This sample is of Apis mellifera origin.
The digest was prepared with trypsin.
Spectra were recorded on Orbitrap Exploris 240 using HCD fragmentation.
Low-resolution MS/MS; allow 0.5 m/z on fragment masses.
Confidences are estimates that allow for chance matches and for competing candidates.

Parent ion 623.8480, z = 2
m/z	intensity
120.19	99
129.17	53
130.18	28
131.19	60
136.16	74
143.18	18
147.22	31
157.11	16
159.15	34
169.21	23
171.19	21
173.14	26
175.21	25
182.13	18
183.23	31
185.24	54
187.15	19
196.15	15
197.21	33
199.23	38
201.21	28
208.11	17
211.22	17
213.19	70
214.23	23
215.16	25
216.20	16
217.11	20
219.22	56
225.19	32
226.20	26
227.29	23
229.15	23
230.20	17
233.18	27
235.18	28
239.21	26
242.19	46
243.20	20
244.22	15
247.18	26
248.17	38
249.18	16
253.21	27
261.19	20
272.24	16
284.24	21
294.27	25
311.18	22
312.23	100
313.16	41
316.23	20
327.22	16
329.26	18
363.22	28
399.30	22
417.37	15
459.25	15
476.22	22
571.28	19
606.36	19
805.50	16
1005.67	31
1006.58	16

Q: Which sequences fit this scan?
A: LQSLDTLLDTK
Confidence: 99%

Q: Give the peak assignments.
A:
129.17,y1-H2O
147.22,y1
225.19,b2-NH3
242.19,b2
248.17,y2
311.18,b3-H2O
312.23,b3-NH3
329.26,b3
363.22,y3
459.25,y4-NH3
476.22,y4
805.50,y7
1005.67,y9
1006.58,y9 isotope

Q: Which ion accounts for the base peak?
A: m/z 312.23 = b3-NH3; the first 3 residues (LQS), charge 1+ after loss of ammonia.

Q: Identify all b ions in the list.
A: b2 and b3.

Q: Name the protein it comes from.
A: Formin-like protein CG32138 isoform X1 (LOC410904, A0A7M7IGI8), residues 846 to 856.

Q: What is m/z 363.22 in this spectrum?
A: The peak at m/z 363.22 is the ion y3, which here means the last 3 residues (DTK), charge 1+.